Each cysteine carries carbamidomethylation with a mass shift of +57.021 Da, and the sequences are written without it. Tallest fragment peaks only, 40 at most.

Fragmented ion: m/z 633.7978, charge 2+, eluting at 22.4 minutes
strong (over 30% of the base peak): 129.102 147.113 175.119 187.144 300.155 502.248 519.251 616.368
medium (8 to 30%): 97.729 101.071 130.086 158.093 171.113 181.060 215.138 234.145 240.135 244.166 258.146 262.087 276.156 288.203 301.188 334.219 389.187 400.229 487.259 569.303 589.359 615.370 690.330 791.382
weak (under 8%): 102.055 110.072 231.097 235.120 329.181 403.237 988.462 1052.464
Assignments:
| m/z | ion |
|---|---|
| 102.055 | imm(E) |
| 129.102 | y1-H2O |
| 130.086 | y1-NH3 |
| 147.113 | y1 |
| 187.144 | a2 |
| 215.138 | b2 |
| 258.146 | y2-H2O |
| 276.156 | y2 |
| 301.188 | a3 |
| 329.181 | b3 |
| 502.248 | y4 |
| 690.330 | y6 |
| 791.382 | y7 |
| 988.462 | y9-CH4SO |
| 1052.464 | y9 |
Possible peptides:
1) TLNM(ox)TTSPEEK - very high
Mods: oxidation on M4 | Chemical formula: C51H87N13O22S | Theoretical neutral mass: 1265.5809 Da | Precursor error: +0.1 ppm | Cleavages seen: 7 of 10 | Protein match: GMP synthase [glutamine-hydrolyzing] (Gmps, Q3THK7) | Protein positions: 326-336 | Precursor neutral mass: 1265.581 Da | Order not shown by the fragments: T1-L2, T6-S7, P8-E9

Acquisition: The material is from Mus musculus. Experimental condition: material: whole brain; genotype: wild type (Grb2 fl/fl control). Enzymatic digestion was performed using trypsin. These are HCD spectra acquired on Q Exactive Plus.